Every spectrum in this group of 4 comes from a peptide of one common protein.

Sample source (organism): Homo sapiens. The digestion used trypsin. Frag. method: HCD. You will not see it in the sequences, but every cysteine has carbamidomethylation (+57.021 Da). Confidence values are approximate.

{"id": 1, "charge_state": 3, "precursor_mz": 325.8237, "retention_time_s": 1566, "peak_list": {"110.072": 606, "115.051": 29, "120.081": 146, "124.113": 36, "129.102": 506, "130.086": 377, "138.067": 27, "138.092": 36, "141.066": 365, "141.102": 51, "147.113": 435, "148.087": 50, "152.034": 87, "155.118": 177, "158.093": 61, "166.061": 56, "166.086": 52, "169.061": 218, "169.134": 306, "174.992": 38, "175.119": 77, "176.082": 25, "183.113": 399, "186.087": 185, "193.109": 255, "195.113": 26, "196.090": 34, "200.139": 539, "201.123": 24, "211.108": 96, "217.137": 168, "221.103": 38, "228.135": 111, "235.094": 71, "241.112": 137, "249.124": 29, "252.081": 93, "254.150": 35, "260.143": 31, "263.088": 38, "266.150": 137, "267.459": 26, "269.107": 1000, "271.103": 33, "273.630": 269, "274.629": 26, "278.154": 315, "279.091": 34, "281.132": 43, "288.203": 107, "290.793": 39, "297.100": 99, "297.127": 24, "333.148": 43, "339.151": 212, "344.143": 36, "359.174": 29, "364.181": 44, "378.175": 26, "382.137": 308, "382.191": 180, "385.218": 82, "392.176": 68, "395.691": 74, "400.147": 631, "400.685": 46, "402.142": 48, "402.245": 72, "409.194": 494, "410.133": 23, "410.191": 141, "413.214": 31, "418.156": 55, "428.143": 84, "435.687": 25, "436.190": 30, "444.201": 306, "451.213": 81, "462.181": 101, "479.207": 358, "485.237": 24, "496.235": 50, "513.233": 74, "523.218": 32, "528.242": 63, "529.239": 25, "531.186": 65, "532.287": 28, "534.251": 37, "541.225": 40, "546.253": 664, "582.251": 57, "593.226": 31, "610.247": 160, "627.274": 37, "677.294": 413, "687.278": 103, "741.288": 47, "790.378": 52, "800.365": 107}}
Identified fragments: y_1 (147.113) | y_2 (278.154) | y_3 (409.194) | y_4 (546.253) | y_4++ (273.630) | y_5 (677.294) | y_5++ (339.151) | y_6 (790.378) | y_6++ (395.691) | b_2 (186.087) | y_1-H2O (129.102) | y_1-NH3 (130.086) | y_2-H2O (260.143) | y_4-H2O (528.242) | y_7-NH3++ (444.201) | b_2-NH3 (169.061) | a_2 (158.093) | internal NLM (359.174) | internal LMH (382.191) | internal MHM (400.147) | internal NLMH (496.235) | internal LMHM (513.233) | internal MHMM (531.186) | Imm-H (110.072)
Match: ANLMHMMK (prob. 0.99)

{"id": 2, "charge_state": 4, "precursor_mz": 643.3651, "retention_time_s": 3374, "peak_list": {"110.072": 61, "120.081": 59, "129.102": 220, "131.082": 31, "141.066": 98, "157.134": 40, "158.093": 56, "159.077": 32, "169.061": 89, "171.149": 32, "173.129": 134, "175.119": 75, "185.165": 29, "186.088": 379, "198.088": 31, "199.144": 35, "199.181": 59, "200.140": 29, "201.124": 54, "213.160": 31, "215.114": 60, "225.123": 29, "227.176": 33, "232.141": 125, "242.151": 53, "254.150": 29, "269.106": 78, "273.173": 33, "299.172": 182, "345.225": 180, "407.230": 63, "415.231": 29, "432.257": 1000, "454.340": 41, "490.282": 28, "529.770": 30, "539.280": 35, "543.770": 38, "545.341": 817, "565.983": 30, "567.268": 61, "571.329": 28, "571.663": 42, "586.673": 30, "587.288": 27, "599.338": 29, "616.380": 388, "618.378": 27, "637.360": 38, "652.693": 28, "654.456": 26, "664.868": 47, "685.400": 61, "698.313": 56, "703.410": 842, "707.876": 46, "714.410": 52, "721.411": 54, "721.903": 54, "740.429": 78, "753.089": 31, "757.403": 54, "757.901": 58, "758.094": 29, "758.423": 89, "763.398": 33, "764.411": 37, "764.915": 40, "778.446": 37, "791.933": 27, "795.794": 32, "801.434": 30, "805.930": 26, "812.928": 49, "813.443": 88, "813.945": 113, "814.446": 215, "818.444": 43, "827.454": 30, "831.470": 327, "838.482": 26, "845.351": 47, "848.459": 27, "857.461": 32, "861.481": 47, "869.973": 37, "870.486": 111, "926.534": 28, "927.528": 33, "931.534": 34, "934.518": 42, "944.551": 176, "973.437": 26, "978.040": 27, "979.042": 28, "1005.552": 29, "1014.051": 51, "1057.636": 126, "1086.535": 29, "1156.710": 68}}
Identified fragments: y_1 (175.119) | y_2 (232.141) | y_3 (345.225) | y_4 (432.257) | y_5 (545.341) | y_5++ (273.173) | y_6 (616.380) | y_7 (703.410) | y_8 (831.470) | y_9 (944.551) | y_10 (1057.636) | y_11 (1156.710) | y_19+++ (714.410) | y_20+++ (758.094) | y_21+++ (795.794) | b_2 (186.088) | b_3 (299.172) | b_5 (567.268) | b_6 (698.313) | b_7 (845.351) | b_8 (973.437) | b_9 (1086.535) | b_9++ (543.770) | b_10++ (587.288) | b_12++ (707.876) | b_13++ (757.403) | b_14++ (813.945) | b_15++ (870.486) | b_16++ (934.518) | b_17++ (978.040) | y_2-NH3 (215.114) | y_4-NH3 (415.231) | y_7-H2O (685.400) | y_8-NH3 (814.446) | y_8-H2O++ (407.230) | y_9-H2O (926.534) | y_9-NH3 (927.528) | b_2-NH3 (169.061) | b_15-H2O++ (861.481) | a_2 (158.093) | a_5 (539.280) | internal SA-CO (131.082) | internal SA-H2O (141.066) | internal SA (159.077) | internal LS-CO (173.129) | internal VL-CO (185.165) | internal LL-CO (199.181) | internal LS (201.124) | internal VL (213.160) | internal LL (227.176) | internal LQ (242.151) | internal MH (269.106) | internal IKVL (454.340) | Imm-H (110.072) | b_13++ isotope (757.901)
Match: ANLMHMM(+15.99)KLSIKVLLQSALSLGR (prob. 0.90); ANLMHM(+15.99)MKLSIKVLLQSALSLGR (prob. 0.10)

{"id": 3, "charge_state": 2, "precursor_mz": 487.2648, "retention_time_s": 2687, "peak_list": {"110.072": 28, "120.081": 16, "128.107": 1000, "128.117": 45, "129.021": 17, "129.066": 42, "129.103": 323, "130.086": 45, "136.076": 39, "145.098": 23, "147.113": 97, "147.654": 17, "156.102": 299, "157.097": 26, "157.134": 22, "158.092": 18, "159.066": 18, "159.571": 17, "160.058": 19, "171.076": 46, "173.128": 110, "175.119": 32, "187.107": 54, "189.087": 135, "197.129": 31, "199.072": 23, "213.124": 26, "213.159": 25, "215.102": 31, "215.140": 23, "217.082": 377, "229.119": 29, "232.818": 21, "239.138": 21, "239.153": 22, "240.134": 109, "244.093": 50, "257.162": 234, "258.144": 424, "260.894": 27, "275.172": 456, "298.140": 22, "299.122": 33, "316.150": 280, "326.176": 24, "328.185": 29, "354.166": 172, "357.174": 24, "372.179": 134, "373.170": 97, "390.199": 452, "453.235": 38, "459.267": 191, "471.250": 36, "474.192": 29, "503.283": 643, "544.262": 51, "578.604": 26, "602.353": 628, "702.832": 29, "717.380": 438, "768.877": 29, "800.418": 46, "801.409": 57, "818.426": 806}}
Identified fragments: y_1 (147.113) | y_2 (275.172) | y_3 (390.199) | y_4 (503.283) | y_5 (602.353) | y_6 (717.380) | y_7 (818.426) | b_1 (156.102) | b_3 (372.179) | b_4 (471.250) | y_1-H2O (129.103) | y_1-NH3 (130.086) | y_2-H2O (257.162) | y_2-NH3 (258.144) | y_3-NH3 (373.170) | y_7-H2O (800.418) | b_2-H2O (239.138) | b_3-H2O (354.166) | b_4-H2O (453.235) | a_1 (128.107) | internal DV-CO (187.107) | internal TD-CO (189.087) | internal TD-H2O (199.072) | internal VL (213.159) | internal DV (215.102) | internal TD (217.082) | internal LD (229.119) | internal DQ (244.093) | internal TDV-H2O (298.140) | internal TDV (316.150) | internal DVL (328.185)
Match: (+42.01)-ITDVLDQK (prob. 0.99)

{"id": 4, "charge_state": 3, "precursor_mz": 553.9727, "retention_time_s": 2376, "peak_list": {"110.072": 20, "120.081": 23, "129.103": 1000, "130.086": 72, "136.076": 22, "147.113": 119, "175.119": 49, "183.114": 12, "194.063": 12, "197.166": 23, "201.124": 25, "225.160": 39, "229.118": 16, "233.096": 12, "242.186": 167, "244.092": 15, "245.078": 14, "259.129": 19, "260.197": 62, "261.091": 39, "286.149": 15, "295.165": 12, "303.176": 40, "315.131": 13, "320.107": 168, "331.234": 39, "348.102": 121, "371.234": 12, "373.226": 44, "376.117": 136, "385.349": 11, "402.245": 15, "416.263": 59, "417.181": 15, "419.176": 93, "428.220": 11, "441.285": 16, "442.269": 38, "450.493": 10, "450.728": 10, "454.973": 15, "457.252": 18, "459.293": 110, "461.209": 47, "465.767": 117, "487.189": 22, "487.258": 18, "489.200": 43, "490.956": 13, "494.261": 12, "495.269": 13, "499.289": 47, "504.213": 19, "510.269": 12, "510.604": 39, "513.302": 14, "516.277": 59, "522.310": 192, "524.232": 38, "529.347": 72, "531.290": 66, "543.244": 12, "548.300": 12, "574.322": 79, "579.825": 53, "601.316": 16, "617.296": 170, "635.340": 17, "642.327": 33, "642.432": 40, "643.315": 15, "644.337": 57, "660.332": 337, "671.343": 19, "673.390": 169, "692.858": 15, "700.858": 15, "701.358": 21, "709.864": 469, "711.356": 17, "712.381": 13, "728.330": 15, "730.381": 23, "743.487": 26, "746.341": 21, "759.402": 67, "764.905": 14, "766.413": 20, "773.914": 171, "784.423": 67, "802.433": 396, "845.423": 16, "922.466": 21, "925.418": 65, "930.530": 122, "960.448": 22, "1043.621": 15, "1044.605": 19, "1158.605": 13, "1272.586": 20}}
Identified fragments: y_1 (147.113) | y_2 (260.197) | y_3 (331.234) | y_4 (459.293) | y_5 (574.322) | y_6 (673.390) | y_7 (802.433) | y_8 (930.530) | y_8++ (465.767) | y_9 (1043.621) | y_9++ (522.310) | y_10++ (579.825) | y_11++ (644.337) | y_12++ (709.864) | y_13++ (773.914) | y_13+++ (516.277) | b_2 (242.186) | b_3 (373.226) | b_5 (617.296) | b_6 (730.381) | b_8++ (494.261) | b_10++ (601.316) | b_12++ (700.858) | y_1-H2O (129.103) | y_1-NH3 (130.086) | y_4-H2O (441.285) | y_4-NH3 (442.269) | y_7-H2O (784.423) | y_8-NH3++ (457.252) | y_9-H2O++ (513.302) | y_11-H2O++ (635.340) | y_12-NH3++ (701.358) | y_13-H2O++ (764.905) | b_2-NH3 (225.160) | precursor-NH3+++ (548.300) | internal DI-CO (201.124) | internal DI (229.118) | internal ME-CO (233.096) | internal N(+0.98)Q (244.092) | internal ED (245.078) | internal ME (261.091) | internal N(+0.98)QA (315.131) | internal MED (376.117) | internal MEDI (489.200) | internal KMED (504.213)
Match: LKMEDIKEVN(+0.98)QALK (prob. 0.99)

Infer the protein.
RUN and FYVE domain-containing protein 1 (RUFY1, Q96T51).

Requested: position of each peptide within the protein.
ANLMHMMK (114-121), ANLMHMMKLSIKVLLQSALSLGR (114-136), ITDVLDQK (301-308), LKMEDIKEVNQALK (622-635).

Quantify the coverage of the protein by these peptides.
Coverage = 45/708 residues = 6%.